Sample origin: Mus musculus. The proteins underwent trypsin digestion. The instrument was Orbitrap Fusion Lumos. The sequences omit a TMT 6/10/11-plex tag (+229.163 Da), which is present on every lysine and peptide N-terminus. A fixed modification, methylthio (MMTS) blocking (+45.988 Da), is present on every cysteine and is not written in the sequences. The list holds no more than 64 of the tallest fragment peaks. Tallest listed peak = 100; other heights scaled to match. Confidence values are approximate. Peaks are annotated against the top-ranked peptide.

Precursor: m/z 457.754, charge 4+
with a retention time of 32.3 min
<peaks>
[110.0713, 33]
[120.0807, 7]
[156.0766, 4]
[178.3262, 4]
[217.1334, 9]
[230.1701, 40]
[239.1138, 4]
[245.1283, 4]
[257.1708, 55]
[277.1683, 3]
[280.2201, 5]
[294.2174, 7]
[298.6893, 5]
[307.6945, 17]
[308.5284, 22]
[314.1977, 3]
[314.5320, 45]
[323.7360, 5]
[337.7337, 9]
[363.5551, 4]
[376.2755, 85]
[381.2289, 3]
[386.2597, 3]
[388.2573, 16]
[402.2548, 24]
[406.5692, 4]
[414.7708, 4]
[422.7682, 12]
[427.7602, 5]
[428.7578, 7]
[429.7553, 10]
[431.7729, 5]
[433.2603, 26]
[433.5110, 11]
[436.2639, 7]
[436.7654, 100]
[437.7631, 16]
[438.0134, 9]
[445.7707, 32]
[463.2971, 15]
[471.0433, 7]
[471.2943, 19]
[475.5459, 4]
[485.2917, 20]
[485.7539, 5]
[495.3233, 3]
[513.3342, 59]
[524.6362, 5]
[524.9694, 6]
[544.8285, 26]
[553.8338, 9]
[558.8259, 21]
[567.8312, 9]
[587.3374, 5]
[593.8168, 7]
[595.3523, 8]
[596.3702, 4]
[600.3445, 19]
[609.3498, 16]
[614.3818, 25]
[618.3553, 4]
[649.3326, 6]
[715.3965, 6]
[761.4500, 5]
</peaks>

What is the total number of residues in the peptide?
It has 9 residues.

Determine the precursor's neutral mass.
The value is 1826.987 Da, the product of (m/z − 1.00728) and 4.

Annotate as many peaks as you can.
376.2755 = y1 +K; 513.3342 = y2 +H; 257.1708 = y2++; 614.3818 = y3 +T; 307.6945 = y3++; 761.4500 = y4 +F; 381.2289 = y4++; 429.7553 = y5++ +P; 294.2174 = b1++ +K; 337.7337 = b2++ +S; 402.2548 = b3++ +E; 485.7539 = b4++ +S(ph); 495.3233 = y2-H2O; 596.3702 = y3-H2O; 298.6893 = y3-H2O++; 436.7654 = b4-H3PO4++; 485.2917 = b5-H3PO4++; 558.8259 = b6-H3PO4++; 609.3498 = b7-H3PO4++; 649.3326 = b7-H2O++; 433.2603 = precursor-H3PO4++++; 217.1334 = PF-CO internal; 239.1138 = TH internal; 245.1283 = PF internal; 110.0713 = imm(H); 120.0807 = imm(F); 230.1701 = whole tag; 433.5110 = precursor-H3PO4++++ isotope

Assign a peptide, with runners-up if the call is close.
KSES(ph)PFTHK
Probability: 99%
Lower-ranked matches: none

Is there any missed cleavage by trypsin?
1 missed, following K1.